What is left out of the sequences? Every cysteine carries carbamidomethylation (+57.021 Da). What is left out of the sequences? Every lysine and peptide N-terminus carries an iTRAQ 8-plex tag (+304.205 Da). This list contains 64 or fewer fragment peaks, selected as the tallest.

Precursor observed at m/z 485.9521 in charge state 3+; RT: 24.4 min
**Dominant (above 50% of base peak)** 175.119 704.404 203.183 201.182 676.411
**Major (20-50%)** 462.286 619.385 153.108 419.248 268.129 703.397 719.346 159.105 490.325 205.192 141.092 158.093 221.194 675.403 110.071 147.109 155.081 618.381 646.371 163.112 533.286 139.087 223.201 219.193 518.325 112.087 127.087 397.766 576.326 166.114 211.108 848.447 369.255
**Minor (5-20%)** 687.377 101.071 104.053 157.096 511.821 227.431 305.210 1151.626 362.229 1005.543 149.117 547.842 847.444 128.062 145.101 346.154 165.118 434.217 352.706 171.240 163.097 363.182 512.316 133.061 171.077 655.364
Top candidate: KGEVAMGR [high]
Modified residues: only the fixed ones
Backbone bonds with an ion: 6 of 7
Protein's organism: Capra hircus
Precursor neutral mass: 1454.834 Da
Stretches of unproven order: M6-G7
Fragment ions:
ion	m/z
y1	175.119
y3	363.182
y4	434.217
y5	533.286
y7	719.346
b1^2	369.255
b2^2	397.766
b3^2	462.286
b4^2	511.821
y1-NH3	158.093
y3-NH3	346.154
M immonium	104.053
R-NH3 immonium	112.087
whole tag	305.210

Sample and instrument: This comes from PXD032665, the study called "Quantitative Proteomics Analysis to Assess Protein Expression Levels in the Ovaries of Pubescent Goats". The sample was taken from Capra hircus. Sample details: strain: Anhui white goat; material: ovary; itraq mix: prepubertal and pubertal ovaries. The proteins had been digested by trypsin. Acquired on Q Exactive HF.